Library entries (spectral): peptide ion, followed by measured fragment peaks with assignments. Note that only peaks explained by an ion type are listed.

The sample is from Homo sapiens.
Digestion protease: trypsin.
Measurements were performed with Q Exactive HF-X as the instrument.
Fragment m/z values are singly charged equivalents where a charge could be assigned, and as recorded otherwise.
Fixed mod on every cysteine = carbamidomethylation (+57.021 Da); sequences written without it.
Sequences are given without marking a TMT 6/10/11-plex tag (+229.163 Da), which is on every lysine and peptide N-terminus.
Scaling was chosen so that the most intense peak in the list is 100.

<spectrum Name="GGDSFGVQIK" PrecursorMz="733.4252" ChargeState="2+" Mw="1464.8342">
<x>120.081 230.171 287.193 376.277 459.241 489.361 546.274 617.420 665.347 693.343 750.364 773.511 821.438 849.433 977.492 1007.612 1090.575 1465.852</x>
<height>4 98 4 34 30 10 7 10 5 6 16 6 8 12 16 7 5 100</height>
<label>"Imm-F" "tag ion" "b1" "y1" "b3" "y2" "b4" "y3" "a5" "b5" "b6" "y5" "a7" "b7" "b8" "y7" "b9" "precursor"</label>
</spectrum>
Estimated confidence: very high

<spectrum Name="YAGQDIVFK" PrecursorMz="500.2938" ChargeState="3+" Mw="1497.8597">
<x>101.071 120.081 136.076 186.088 230.171 365.240 376.277 393.235 436.276 464.272 521.294 523.346 621.357 622.414 649.353 747.355 764.380 877.465</x>
<height>5 28 7 2 49 6 43 17 3 23 19 73 4 29 13 4 100 6</height>
<label>"Imm-Q" "Imm-F" "Imm-Y" "internal GQ" "tag ion" "a1" "y1" "b1" "a2" "b2" "b3" "y2" "a4" "y3" "b4" "b5-NH3" "b5" "b6"</label>
</spectrum>
Estimated confidence: very high

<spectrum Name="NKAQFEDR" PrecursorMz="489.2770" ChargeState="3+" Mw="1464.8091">
<x>112.087 120.081 158.093 175.119 230.171 273.120 290.147 344.214 673.478 701.473 744.515 765.355 772.510 872.574 900.569 1019.643 1047.638 1148.686 1176.681 1291.707 1465.820</x>
<height>11 14 14 85 69 5 32 7 10 11 6 6 15 14 41 12 15 7 16 19 100</height>
<label>"Imm-R-NH3" "Imm-F" "y1-NH3" "y1" "tag ion" "y2-NH3" "y2" "b1" "a2" "b2" "a3" "y6" "b3" "a4" "b4" "a5" "b5" "a6" "b6" "b7" "precursor"</label>
</spectrum>
Estimated confidence: very high

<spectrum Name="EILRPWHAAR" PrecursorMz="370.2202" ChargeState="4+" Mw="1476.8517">
<x>110.072 112.087 115.087 143.082 158.093 159.092 175.120 209.104 227.630 229.130 230.171 246.157 300.168 317.194 331.219 444.303 454.253 472.298 585.382 640.334 724.459 737.386 741.484 838.534 876.461 996.622 1024.617 1119.658</x>
<height>74 12 20 8 23 14 66 7 11 14 18 31 10 100 15 9 20 36 12 8 9 14 25 9 11 77 8 9</height>
<label>"Imm-H" "Imm-R-NH3" "internal AA-CO" "internal AA" "y1-NH3" "Imm-W" "y1" "internal HA" "y4^2+" "y2-NH3" "tag ion" "y2" "y3-NH3" "y3" "a1" "a2" "y4" "b2" "b3" "y5" "b4-NH3" "y6" "b4" "b5" "y7-NH3" "a6" "b6" "y9"</label>
</spectrum>
Estimated confidence: very high

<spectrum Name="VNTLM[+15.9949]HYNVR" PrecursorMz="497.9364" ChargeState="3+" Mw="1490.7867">
<x>110.072 136.076 158.093 175.119 230.171 301.245 329.239 388.231 443.284 516.335 544.330 551.295 657.416 688.355 771.393</x>
<height>35 6 7 23 100 8 11 7 22 13 28 23 8 27 10</height>
<label>"Imm-H" "Imm-Y" "y1-NH3" "y1" "tag ion" "a1" "b1" "y3" "b2" "a3" "b3" "y4" "b4" "y5" "y6-CH4SO"</label>
</spectrum>
Estimated confidence: very high